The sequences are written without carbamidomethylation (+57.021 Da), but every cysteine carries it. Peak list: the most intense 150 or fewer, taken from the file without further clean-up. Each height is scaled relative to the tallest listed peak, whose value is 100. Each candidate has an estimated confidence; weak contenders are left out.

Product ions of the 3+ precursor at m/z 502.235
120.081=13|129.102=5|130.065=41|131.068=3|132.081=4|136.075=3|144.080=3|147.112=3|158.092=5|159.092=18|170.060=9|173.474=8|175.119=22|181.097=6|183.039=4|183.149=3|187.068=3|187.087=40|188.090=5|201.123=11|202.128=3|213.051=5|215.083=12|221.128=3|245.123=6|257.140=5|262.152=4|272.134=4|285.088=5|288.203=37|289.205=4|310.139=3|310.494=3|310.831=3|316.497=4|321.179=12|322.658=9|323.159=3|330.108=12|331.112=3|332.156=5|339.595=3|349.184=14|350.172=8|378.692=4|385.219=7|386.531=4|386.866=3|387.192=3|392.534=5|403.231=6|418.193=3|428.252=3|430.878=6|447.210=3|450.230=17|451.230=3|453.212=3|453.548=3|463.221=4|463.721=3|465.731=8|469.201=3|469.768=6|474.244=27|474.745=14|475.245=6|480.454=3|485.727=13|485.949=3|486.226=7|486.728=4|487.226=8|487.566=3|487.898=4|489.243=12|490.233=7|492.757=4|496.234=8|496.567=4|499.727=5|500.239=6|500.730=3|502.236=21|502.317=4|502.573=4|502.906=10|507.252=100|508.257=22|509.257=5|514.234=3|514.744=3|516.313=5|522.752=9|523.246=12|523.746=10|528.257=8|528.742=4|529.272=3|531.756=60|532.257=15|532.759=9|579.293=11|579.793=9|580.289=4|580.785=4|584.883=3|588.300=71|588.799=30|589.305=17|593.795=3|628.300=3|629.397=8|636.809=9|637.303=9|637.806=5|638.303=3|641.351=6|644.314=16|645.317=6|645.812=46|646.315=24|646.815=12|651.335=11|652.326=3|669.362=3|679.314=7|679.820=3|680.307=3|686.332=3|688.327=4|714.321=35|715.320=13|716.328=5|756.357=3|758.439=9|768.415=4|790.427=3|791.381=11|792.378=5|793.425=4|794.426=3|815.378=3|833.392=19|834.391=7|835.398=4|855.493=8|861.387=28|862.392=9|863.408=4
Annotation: 175.119: y(1) +R, 262.152: y(2) +S, 349.184: y(3) +S, 450.230: y(4) +T, 507.252: y(5) +G, 644.314: y(6) +H, 322.658: y(6)^2, 791.381: y(7) +F, 474.244: y(8)^2 +R, 531.756: y(9)^2 +D, 588.300: y(10)^2 +L, 392.534: y(10)^3, 645.812: y(11)^2 +D, 430.878: y(11)^3, 215.083: b(1) +[Formyl]-W, 330.108: b(2) +D, 714.321: b(5) +LDR, 861.387: b(6) +F, 499.727: b(7)^2 +H, 158.092: y(1)-17, 245.123: y(2)-17, 332.156: y(3)-17, 489.243: y(5)-18, 387.192: y(7)-18^2, 465.731: y(8)-17^2, 522.752: y(9)-18^2, 523.246: y(9)-17^2, 579.293: y(10)-18^2, 636.809: y(11)-18^2, 187.087: a(1), 833.392: a(6), 496.234: prec-18^3, 502.236: prec^3, 272.134: DR internal, 385.219: LDR internal, 120.081: imm F, 159.092: imm W, 188.090: a(1) iso1, 323.159: y(6)^2 iso1, 331.112: b(2) iso1, 451.230: y(4) iso1, 474.745: y(8)^2 iso1, 475.245: y(8)^2 iso2, 496.567: prec-18^3 iso1, 502.573: prec^3 iso1, 508.257: y(5) iso1, 509.257: y(5) iso2, 523.746: y(9)-17^2 iso1, 532.257: y(9)^2 iso1, 532.759: y(9)^2 iso2, 579.793: y(10)-18^2 iso1, 580.289: y(10)-18^2 iso2, 580.785: y(10)-18^2 iso3, 588.799: y(10)^2 iso1, 589.305: y(10)^2 iso2, 645.317: y(6) iso1, 646.315: y(11)^2 iso1, 646.815: y(11)^2 iso2, 715.320: b(5) iso1, 716.328: b(5) iso2, 792.378: y(7) iso1, 834.391: a(6) iso1, 835.398: a(6) iso2, 862.392: b(6) iso1
Call: [Formyl]-WDLDRFHGTSSR
Confidence: 90%
Modified residues: formylation on the N-terminus; Monoisotopic mass: 1503.6855 Da; Source protein: Carbamoyl-phosphate synthase [ammonia], mitochondrial (Cps1, Q8C196); Residues whose order the peaks leave open: none

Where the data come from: Source species: Mus musculus. Cleavage enzyme: trypsin. Acquisition was done on Orbitrap Fusion.